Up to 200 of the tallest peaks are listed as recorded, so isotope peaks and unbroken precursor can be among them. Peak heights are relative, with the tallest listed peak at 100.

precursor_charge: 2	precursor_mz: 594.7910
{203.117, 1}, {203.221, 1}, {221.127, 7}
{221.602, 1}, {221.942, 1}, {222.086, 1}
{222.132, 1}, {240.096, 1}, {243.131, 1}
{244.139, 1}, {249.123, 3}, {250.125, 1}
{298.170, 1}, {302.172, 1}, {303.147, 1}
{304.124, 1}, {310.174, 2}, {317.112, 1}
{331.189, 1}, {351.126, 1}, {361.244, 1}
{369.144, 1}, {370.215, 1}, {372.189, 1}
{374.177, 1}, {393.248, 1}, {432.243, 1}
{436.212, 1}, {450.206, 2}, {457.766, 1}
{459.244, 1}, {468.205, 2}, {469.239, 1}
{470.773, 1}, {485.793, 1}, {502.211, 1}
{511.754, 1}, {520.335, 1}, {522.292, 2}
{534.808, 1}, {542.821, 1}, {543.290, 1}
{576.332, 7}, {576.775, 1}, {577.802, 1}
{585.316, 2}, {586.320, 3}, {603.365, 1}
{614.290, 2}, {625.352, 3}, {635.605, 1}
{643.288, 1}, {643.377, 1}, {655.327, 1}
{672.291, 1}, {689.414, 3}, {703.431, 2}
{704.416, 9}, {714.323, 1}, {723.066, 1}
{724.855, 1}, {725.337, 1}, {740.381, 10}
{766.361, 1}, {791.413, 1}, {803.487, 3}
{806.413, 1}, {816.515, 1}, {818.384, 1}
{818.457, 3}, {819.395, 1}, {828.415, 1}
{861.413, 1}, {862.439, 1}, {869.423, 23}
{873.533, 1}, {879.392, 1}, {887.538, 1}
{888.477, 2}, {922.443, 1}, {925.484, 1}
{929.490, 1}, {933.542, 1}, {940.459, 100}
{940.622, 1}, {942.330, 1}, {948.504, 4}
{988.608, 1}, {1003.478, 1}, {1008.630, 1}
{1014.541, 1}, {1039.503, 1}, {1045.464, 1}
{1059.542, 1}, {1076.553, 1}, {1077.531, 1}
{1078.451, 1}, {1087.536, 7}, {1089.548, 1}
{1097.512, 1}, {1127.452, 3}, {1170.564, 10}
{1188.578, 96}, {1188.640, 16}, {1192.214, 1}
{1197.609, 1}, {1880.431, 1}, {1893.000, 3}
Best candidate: TFAEDK[hydroxyisobutyryl]TYK
How sure: probable, 90%
Mods: hydroxyisobutyrylation on K6 | Mass error: -3.0 ppm | Share of listed intensity explained: 65% | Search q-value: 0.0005 | Protein match: Mitochondrial antiviral-signaling protein (Mavs, Q8VCF0) | Organism: Mus musculus | Residues whose order the peaks leave open: K6-T7, Y8-K9
Assignments:
ion	m/z
y2+ +YK	310.174
y4+ +K[hydroxyisobutyryl]T	625.352
y5+ +D	740.381
y6+ +E	869.423
y7+ +A	940.459
y8+ +F	1087.536
b2+ +TF	249.123
y7-H2O+	922.443
a2+	221.127
p+	1188.578
b2+ iso1	250.125

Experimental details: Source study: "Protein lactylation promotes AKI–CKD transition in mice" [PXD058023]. organism=Mus musculus. Proteins were digested with trypsin. Data acquired on timsTOF Pro. Processing: isotope clusters collapsed and converted to charge 1; other peaks left as measured.